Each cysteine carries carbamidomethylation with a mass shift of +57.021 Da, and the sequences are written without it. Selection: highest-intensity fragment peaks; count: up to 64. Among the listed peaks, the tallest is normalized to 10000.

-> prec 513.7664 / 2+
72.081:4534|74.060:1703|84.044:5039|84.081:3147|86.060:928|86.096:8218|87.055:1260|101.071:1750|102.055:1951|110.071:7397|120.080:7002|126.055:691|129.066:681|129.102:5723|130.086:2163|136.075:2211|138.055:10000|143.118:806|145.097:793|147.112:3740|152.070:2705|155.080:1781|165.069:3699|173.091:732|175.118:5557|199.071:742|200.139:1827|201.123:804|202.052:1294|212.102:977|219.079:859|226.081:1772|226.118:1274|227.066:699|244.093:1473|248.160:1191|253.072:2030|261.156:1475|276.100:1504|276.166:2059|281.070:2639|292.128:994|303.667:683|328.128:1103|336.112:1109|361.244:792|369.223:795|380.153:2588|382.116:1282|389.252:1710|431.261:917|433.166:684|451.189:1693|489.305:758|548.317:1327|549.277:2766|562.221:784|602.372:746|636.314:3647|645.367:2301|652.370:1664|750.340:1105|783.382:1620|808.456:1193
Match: AM[Oxidation]GVYGALTK, highly likely, 95%
Mods: oxidation on M2
Elemental formula: C45H75N11O14S
Precursor error: -3.2 ppm
Bonds covered: 7 of 9
Protein match: Stomatin-like protein 2, mitochondrial (STOML2, Q9UJZ1)
Residues: 312-321
Protein's organism: Homo sapiens
Precursor neutral mass: 1025.518 Da
Specificity: one end was not made by the enzyme
Order not fixed by the main ion series: A1-M2, G6-A7
Annotated peaks:
72.081:4534 [immonium V]|74.060:1703 [immonium T]|84.044:5039 [none]|84.081:3147 [immonium K-NH3]|86.060:928 [none]|86.096:8218 [immonium L/I]|87.055:1260 [none]|101.071:1750 [none]|102.055:1951 [none]|110.071:7397 [none]|120.080:7002 [none]|126.055:691 [none]|129.066:681 [none]|129.102:5723 [y1-H2O]|130.086:2163 [y1-NH3]|136.075:2211 [immonium Y]|138.055:10000 [none]|143.118:806 [none]|145.097:793 [none]|147.112:3740 [y1]|152.070:2705 [none]|155.080:1781 [b2-CH4SO]|165.069:3699 [none]|173.091:732 [none]|175.118:5557 [none]|199.071:742 [none]|200.139:1827 [none]|201.123:804 [none]|202.052:1294 [none]|212.102:977 [b3-CH4SO]|219.079:859 [b2]|226.081:1772 [none]|226.118:1274 [none]|227.066:699 [none]|244.093:1473 [none]|248.160:1191 [y2]|253.072:2030 [none]|261.156:1475 [none]|276.100:1504 [b3]|276.166:2059 [none]|281.070:2639 [none]|292.128:994 [internal-YGA]|303.667:683 [none]|328.128:1103 [none]|336.112:1109 [none]|361.244:792 [y3]|369.223:795 [none]|380.153:2588 [none]|382.116:1282 [none]|389.252:1710 [none]|431.261:917 [none]|433.166:684 [none]|451.189:1693 [none]|489.305:758 [y5]|548.317:1327 [none]|549.277:2766 [none]|562.221:784 [none]|602.372:746 [none]|636.314:3647 [none]|645.367:2301 [none]|652.370:1664 [y6]|750.340:1105 [none]|783.382:1620 [none]|808.456:1193 [y8]

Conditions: The study covers Caenorhabditis elegans and Homo sapiens. The study examines how metazoan cells clear proteins made by stop codon readthrough into the 3′UTR, involving the BAG6 chaperone complex and the ribosome collision sensor GCN1. Proteomics covers affinity pull-downs (GFP-Trap interactome and mRNA pull-down of a YFP reporter) from C. elegans and samples from human HEK293 cells. Digestion: trypsin. Fragmentation was carried out by HCD, with Q Exactive HF as the instrument.